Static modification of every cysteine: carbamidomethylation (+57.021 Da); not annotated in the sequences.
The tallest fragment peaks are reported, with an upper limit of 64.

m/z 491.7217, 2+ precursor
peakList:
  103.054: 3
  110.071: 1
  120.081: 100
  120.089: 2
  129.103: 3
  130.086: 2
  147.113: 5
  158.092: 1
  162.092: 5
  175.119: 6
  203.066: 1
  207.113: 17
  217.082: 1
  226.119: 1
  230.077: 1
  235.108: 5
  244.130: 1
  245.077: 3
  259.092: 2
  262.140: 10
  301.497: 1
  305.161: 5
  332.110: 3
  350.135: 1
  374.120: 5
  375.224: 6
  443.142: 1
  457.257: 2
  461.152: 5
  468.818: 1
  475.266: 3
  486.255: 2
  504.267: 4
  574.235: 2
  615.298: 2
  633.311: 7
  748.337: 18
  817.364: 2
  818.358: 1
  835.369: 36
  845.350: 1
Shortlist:
1) FSDEELDK: 99%
PTMs: none
Formula: C42H63N9O18
Monoisotopic mass: 981.4291 Da
Precursor error: -0.3 ppm
Backbone bonds with an ion: 7 of 7
Observed mass: 981.429 Da
Order taken from the database: none
Marked peaks:
147.113  y(1)
262.140  y(2)
375.224  y(3)
504.267  y(4)
633.311  y(5)
748.337  y(6)
835.369  y(7)
235.108  b(2)
350.135  b(3)
129.103  y(1)-H2O
130.086  y(1)-NH3
244.130  y(2)-H2O
486.255  y(4)-H2O
615.298  y(5)-H2O
817.364  y(7)-H2O
207.113  a(2)
203.066  internal SD
217.082  internal DE-CO
245.077  internal DE
259.092  internal EE
332.110  internal SDE
374.120  internal DEE
461.152  internal SDEE
120.081  imm F

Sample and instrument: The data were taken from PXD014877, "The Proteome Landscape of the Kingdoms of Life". The sample: organism: Gallus gallus; fraction: high-pH fraction 7. Protein digestion was performed with trypsin. Fragment spectra were generated by HCD and measured on Q Exactive.